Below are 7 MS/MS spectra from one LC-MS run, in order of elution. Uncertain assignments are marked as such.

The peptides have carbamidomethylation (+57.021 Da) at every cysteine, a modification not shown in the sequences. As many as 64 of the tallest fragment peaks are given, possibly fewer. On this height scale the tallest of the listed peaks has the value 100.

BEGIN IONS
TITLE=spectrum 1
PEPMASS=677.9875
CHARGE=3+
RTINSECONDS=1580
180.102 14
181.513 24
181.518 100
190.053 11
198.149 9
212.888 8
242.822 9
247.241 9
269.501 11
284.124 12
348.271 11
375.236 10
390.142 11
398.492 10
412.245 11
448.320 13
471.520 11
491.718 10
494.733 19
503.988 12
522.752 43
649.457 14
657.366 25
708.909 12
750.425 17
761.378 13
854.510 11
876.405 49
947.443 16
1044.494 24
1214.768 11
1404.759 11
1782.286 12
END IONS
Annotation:
m/z 284.124: int. PAD
m/z 375.236: y3
m/z 494.733: b8²⁺
m/z 522.752: y9²⁺
m/z 761.378: y6
m/z 876.405: y7
m/z 947.443: y8
m/z 1044.494: y9
Putative IDs:
- LMM[Oxidation]KQPENPADQEESLR, low, 55%
- LM[Oxidation]MKQPENPADQEESLR, very low, 30%
Same sequence; the site is what is uncertain.
Precursor neutral mass: 2030.941 Da

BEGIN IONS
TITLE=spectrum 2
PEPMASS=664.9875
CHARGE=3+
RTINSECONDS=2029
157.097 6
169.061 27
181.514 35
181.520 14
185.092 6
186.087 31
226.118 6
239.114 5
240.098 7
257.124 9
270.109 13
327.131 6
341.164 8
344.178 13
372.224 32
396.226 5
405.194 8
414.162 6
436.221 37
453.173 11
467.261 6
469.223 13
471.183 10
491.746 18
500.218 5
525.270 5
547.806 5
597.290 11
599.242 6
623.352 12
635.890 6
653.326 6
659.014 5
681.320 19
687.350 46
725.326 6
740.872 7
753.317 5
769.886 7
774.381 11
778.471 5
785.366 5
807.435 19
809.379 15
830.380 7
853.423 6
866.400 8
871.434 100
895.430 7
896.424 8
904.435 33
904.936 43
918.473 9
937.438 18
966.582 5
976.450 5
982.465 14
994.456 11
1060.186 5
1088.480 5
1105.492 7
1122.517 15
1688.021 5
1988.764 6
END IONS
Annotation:
m/z 157.097: int. PS-CO
m/z 169.061: b2-NH3
m/z 185.092: int. PS
m/z 186.087: b2
m/z 226.118: int. QP
m/z 257.124: int. QQ
m/z 270.109: int. PGD
m/z 327.131: int. PGDG
m/z 344.178: y7²⁺
m/z 372.224: y4
m/z 396.226: int. GPLQ
m/z 414.162: int. PGDGS
m/z 436.221: y9²⁺
m/z 467.261: int. PLQQ
m/z 471.183: int. PGDGSG
m/z 500.218: int. PSPAM[Oxidation]
m/z 599.242: b7
m/z 623.352: y7-CH4SO
m/z 687.350: y7
m/z 725.326: a9
m/z 753.317: b9
m/z 769.886: y16²⁺
m/z 774.381: y8
m/z 807.435: y9-CH4SO
m/z 853.423: y9-H2O
m/z 866.400: b10
m/z 871.434: y9
m/z 895.430: y19-H2O²⁺
m/z 904.435: y19²⁺
m/z 904.936: y19²⁺ isotope
m/z 976.450: b11-H2O
m/z 982.465: y10-NH3
m/z 994.456: b11
m/z 1105.492: b12-NH3
m/z 1122.517: b12
Putative IDs:
- GQPGDGSGPLQQPSPAM[Oxidation]PGAK, very high, 99%
Modified residues: oxidation on M17 | Monoisotopic mass: 1991.9371 Da | Mass error: +1.8 ppm | Intensity explained: 68% | Precursor neutral mass: 1991.941 Da

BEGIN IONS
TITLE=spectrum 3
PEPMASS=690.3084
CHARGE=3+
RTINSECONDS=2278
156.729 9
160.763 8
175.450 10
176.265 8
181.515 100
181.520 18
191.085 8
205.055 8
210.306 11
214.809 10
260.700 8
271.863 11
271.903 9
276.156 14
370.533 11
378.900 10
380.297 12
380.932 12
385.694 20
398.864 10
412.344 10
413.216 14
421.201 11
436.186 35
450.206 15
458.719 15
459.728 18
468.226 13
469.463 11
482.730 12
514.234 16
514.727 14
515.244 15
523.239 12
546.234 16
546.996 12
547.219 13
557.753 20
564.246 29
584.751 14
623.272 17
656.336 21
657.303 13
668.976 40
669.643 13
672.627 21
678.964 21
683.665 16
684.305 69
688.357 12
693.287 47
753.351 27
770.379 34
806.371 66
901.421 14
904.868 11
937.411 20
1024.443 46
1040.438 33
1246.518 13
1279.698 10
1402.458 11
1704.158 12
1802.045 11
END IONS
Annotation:
m/z 276.156: y2
m/z 385.694: b6²⁺
m/z 436.186: y3
m/z 450.206: b7-H2O²⁺
m/z 514.234: b8-H2O²⁺
m/z 514.727: b8-NH3²⁺
m/z 523.239: b8²⁺
m/z 546.234: y4-H2O
m/z 547.219: y4-NH3
m/z 557.753: b9-H2O²⁺
m/z 564.246: y4
m/z 623.272: b10-H2O²⁺
m/z 656.336: b5
m/z 668.976: parent-CH4SO³⁺
m/z 684.305: parent-H2O³⁺
m/z 693.287: y5
m/z 770.379: b6
m/z 806.371: y6
m/z 937.411: y7
m/z 1024.443: y8
m/z 1246.518: b10-NH3
Putative IDs:
- QERLENM[Oxidation]QSMLEQCEK, low, 55%
- QERLENMQSM[Oxidation]LEQCEK, low, 45%
Same sequence; the site is what is uncertain.
Precursor neutral mass: 2067.903 Da

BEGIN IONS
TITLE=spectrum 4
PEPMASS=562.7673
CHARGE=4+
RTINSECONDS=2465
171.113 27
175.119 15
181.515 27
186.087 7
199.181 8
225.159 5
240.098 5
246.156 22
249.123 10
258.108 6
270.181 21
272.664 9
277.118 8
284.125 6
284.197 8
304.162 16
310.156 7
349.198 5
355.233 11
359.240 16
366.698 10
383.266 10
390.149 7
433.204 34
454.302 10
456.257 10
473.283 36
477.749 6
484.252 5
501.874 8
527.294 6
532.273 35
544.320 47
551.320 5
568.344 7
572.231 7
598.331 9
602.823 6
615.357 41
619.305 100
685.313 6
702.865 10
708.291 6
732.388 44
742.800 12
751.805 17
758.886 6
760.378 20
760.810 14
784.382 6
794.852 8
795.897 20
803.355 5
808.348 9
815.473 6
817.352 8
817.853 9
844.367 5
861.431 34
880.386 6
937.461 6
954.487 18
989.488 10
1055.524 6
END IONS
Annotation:
m/z 175.119: y1
m/z 246.156: y2
m/z 249.123: a2
m/z 272.664: y5²⁺
m/z 277.118: b2
m/z 359.240: y3
m/z 390.149: b3-H2O
m/z 456.257: y4-NH3
m/z 473.283: y4
m/z 527.294: y5-NH3
m/z 544.320: y5
m/z 598.331: y6-NH3
m/z 615.357: y6
m/z 708.291: b12-H2O²⁺
m/z 751.805: b13-H2O²⁺
m/z 760.810: b13²⁺
m/z 808.348: b14-H2O²⁺
m/z 815.473: y8
m/z 817.352: b14²⁺
m/z 817.853: b14²⁺ isotope
Putative IDs:
- EFMADHKEGQMESLAANIAR, high, 90%
Modified residues: none | Monoisotopic mass: 2247.0412 Da | Mass error: -0.5 ppm | Intensity explained: 33% | Precursor neutral mass: 2247.040 Da

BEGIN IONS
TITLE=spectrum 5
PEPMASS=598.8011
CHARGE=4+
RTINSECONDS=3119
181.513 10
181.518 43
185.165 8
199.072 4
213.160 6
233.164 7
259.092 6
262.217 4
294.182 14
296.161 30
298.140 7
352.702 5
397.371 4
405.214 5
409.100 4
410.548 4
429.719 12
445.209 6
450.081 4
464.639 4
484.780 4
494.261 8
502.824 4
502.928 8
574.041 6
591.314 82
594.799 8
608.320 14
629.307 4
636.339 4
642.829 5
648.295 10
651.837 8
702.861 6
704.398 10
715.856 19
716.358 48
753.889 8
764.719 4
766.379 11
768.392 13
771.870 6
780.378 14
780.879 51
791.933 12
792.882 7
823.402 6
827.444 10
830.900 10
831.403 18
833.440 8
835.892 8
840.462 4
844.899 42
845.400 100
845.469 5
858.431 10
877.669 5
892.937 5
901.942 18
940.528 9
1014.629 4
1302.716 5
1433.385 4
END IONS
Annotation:
m/z 294.182: y2
m/z 296.161: y5²⁺
m/z 298.140: int. PAE
m/z 352.702: y6²⁺
m/z 405.214: y3-H2O
m/z 445.209: int. PAEF
m/z 494.261: y4
m/z 591.314: y5
m/z 704.398: y6
m/z 715.856: b11²⁺
m/z 771.870: b12-NH3²⁺
m/z 780.378: b12²⁺
m/z 833.440: y7
m/z 835.892: b13-H2O²⁺
m/z 844.899: b13²⁺
Putative IDs:
- RIYFSDRLYSEEELPAEFK, high, 90%
Modified residues: none | Monoisotopic mass: 2391.1747 Da | Mass error: +0.3 ppm | Intensity explained: 32% | Precursor neutral mass: 2391.175 Da

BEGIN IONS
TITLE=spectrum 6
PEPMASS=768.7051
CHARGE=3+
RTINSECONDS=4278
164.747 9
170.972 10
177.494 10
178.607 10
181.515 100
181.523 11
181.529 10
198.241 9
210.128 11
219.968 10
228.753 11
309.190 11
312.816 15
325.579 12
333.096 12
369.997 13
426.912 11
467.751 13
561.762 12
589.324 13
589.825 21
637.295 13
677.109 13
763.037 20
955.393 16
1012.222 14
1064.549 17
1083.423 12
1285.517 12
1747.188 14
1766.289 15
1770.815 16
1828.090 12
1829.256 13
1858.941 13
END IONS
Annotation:
m/z 589.324: b10²⁺
m/z 637.295: y5
m/z 763.037: parent-NH3³⁺
m/z 955.393: y8
m/z 1064.549: b9
Putative IDs:
- RALLDFSFNLATGNM[Oxidation]DEAFR, low, 60%
- something else, low, 40%
Precursor neutral mass: 2303.093 Da

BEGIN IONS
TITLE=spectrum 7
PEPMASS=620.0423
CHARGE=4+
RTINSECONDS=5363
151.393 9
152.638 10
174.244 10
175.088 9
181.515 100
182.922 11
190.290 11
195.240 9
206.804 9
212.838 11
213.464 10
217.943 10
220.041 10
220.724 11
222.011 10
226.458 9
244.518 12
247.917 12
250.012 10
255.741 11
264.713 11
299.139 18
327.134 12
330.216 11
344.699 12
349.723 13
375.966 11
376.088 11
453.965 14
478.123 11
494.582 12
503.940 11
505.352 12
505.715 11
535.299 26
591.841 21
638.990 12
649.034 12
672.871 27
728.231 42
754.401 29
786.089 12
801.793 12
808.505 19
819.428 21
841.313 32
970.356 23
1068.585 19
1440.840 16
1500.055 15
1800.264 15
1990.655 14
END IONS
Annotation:
m/z 672.871: y12²⁺
m/z 728.231: b6
m/z 754.401: y13²⁺
m/z 808.505: y8
m/z 841.313: b7
m/z 970.356: b8
m/z 1068.585: y10
Putative IDs:
- CHGEEDLEYYIMEAGHILGLK, high, 90%
Modified residues: only the fixed ones | Monoisotopic mass: 2476.1403 Da | Mass error: -0.1 ppm | Intensity explained: 23% | Precursor neutral mass: 2476.140 Da

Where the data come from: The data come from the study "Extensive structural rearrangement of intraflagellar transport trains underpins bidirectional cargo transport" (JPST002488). Sample origin: Chlamydomonas reinhardtii. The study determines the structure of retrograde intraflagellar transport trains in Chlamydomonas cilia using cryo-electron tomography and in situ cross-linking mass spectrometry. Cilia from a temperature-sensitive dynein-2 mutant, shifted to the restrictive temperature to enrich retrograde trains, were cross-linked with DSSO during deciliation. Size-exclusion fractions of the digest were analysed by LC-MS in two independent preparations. Protein cleavage by trypsin. Note that the instrument was Orbitrap Eclipse.